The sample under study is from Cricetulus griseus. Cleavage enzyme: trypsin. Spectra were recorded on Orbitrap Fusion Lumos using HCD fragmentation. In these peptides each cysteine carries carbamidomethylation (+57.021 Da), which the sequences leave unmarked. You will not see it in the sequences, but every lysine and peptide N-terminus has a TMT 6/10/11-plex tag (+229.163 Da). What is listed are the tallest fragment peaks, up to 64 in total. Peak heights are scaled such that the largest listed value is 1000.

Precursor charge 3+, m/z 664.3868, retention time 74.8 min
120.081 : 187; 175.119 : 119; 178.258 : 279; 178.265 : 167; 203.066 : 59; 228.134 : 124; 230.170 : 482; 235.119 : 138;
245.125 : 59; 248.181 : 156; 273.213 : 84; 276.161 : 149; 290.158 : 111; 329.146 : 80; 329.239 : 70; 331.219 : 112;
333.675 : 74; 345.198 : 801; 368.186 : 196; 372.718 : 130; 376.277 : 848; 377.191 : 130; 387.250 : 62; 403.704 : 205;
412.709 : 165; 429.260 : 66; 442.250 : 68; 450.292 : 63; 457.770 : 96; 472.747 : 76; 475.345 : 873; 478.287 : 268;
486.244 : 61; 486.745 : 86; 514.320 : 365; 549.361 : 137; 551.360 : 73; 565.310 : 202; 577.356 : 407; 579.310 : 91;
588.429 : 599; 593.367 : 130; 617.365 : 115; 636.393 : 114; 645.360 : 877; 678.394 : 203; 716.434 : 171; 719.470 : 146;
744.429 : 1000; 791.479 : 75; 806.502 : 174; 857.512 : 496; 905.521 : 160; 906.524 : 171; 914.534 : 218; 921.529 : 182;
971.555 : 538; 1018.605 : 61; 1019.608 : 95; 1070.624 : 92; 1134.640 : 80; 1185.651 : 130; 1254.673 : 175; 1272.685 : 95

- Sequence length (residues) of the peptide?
  15 residues.

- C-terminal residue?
  K, lysine.

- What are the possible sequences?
  - VGQMVIGGVDSMLVK (99%)

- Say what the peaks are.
  * 203.066 = int(DS)
* 228.134 = int(IGG)
* 230.170 = intact tag
* 329.146 = int(GGVD)
* 329.239 = b1
* 376.277 = y1
* 475.345 = y2
* 514.320 = b3
* 588.429 = y3
* 617.365 = a4
* 645.360 = b4
* 716.434 = a5
* 719.470 = y4
* 744.429 = b5
* 806.502 = y5
* 857.512 = b6
* 914.534 = b7
* 921.529 = y6
* 971.555 = b8
* 1070.624 = b9
* 1134.640 = y9
* 1185.651 = b10
* 1254.673 = b11-H2O
* 1272.685 = b11

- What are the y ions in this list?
  y1, y2, y3, y4, y5, y6 and y9.

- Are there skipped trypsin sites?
  Missed cleavages: none.

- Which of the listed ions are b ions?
  b1, b3, b4, b5, b6, b7, b8, b9, b10 and b11.